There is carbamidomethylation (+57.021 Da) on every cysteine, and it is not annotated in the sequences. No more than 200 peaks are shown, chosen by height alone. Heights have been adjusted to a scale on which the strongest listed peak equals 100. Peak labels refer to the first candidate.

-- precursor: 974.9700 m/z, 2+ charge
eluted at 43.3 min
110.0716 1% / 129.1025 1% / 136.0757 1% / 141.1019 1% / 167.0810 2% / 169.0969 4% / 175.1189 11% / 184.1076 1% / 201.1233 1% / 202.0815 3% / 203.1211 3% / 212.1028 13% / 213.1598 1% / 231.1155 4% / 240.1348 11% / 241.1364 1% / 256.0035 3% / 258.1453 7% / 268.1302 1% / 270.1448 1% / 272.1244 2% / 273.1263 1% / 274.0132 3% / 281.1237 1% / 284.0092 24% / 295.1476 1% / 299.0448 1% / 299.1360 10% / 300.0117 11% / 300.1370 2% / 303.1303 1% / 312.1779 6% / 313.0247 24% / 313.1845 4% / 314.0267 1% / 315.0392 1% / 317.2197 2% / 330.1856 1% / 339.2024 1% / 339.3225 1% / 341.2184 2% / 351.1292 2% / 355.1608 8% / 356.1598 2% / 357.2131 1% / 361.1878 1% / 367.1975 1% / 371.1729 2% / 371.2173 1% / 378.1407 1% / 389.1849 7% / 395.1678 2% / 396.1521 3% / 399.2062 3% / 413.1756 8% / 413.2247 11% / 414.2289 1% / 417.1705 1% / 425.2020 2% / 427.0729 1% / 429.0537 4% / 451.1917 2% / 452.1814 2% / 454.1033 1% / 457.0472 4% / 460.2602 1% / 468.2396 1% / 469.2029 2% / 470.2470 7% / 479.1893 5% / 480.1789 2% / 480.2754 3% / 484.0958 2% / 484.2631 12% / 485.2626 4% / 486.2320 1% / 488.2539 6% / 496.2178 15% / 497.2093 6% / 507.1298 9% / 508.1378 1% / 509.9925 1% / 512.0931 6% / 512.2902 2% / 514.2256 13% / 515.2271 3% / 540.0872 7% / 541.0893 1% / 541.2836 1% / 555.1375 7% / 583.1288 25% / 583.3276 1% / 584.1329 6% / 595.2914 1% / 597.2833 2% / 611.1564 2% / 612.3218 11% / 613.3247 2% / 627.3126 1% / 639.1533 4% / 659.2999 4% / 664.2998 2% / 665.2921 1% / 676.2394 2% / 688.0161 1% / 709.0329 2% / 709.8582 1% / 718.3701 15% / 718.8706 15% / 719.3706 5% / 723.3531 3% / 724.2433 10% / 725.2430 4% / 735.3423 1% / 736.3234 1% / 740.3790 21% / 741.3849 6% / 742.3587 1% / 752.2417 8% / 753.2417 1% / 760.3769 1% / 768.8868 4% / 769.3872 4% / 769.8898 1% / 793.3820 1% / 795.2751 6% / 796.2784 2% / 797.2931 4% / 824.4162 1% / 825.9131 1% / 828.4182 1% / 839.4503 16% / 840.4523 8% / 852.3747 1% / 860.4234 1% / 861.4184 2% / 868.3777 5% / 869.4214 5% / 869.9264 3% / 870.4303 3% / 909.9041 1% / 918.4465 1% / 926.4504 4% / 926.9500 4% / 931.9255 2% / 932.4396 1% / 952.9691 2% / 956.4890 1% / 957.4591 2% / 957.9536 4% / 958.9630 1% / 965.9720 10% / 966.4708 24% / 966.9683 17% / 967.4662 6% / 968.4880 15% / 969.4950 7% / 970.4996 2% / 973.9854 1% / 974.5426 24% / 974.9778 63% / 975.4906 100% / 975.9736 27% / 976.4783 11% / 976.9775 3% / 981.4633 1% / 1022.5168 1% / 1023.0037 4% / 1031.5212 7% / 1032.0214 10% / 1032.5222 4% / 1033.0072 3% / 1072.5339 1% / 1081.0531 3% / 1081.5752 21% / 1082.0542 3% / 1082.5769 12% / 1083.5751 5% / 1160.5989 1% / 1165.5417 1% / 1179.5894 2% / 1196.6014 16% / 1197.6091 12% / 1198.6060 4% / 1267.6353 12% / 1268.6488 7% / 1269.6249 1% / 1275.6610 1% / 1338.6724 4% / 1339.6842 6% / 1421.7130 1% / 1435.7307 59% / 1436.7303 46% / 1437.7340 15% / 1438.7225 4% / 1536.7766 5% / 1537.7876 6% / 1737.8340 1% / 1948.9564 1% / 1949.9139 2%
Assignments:
y1 175.12
y2 312.18
y3 413.22
y4 484.26
y5 612.32
y6 740.38
y7 839.45
y8 968.49
y9 1081.58
y10 1196.60
y11 1267.64
y12 1338.67
y13 1435.73
y13²⁺ 718.37
y14 1536.78
y14²⁺ 768.89
y15²⁺ 825.91
y16 1737.83
y16²⁺ 869.42
y17²⁺ 926.45
b2 212.10
b3 299.14
b4 413.18
b5 514.23
b9 868.38
b10 981.46
y2-NH3 295.15
y5-NH3 595.29
y6-NH3 723.35
y13-NH3²⁺ 709.86
y14-NH3²⁺ 760.38
y16-H2O²⁺ 860.42
b3-H2O 281.12
b4-H2O 395.17
b4-NH3 396.15
b5-H2O 496.22
b7-H2O 664.30
b7-NH3 665.29
b8-H2O 735.34
b8-NH3 736.32
a2 184.11
a5 486.23
precursor-H2O²⁺ 965.97
precursor-NH3²⁺ 966.47
precursor²⁺ 974.98
precursor 1948.96
internal-PA-CO 141.10
internal-PA 169.10
internal-NS 202.08
internal-PAA 240.13
internal-TPA 270.14
internal-SNT 303.13
internal-PAAD 355.16
internal-NSNT 417.17
internal-PAADLE 597.28
imm(H) 110.07
internal-PAA 13C 241.14
b3 13C 300.14
y3 13C 414.23
y4 13C 485.26
b5 13C 515.23
y5 13C 613.32
y13²⁺ 13C 718.87
y13²⁺ 13C2 719.37
y6 13C 741.38
y14²⁺ 13C 769.39
y14²⁺ 13C2 769.89
y7 13C 840.45
y16²⁺ 13C 869.93
y16²⁺ 13C2 870.43
y17²⁺ 13C 926.95
precursor-NH3²⁺ 13C 966.97
precursor-NH3²⁺ 13C2 967.47
y8 13C 969.50
y8 13C2 970.50
y9 13C 1082.58
y9 13C2 1083.58
y10 13C 1197.61
y10 13C2 1198.61
y11 13C 1268.65
y12 13C 1339.68
y13 13C 1436.73
y13 13C2 1437.73
y14 13C 1537.79
Best match: PNSNTPAADLEVQQATHR
Estimated confidence: 90%
PTMs: none | Chemical formula: C80H129N27O30 | Theoretical neutral mass: 1947.9399 Da | Cleavages seen: 17 of 17 | From protein: Ataxin-1 (ATXN1, P54253) | Position in protein: 386-403 | Organism: Homo sapiens | Residues the ladder does not order: none

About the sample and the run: The sample was prepared from Homo sapiens. Fragmentation: HCD.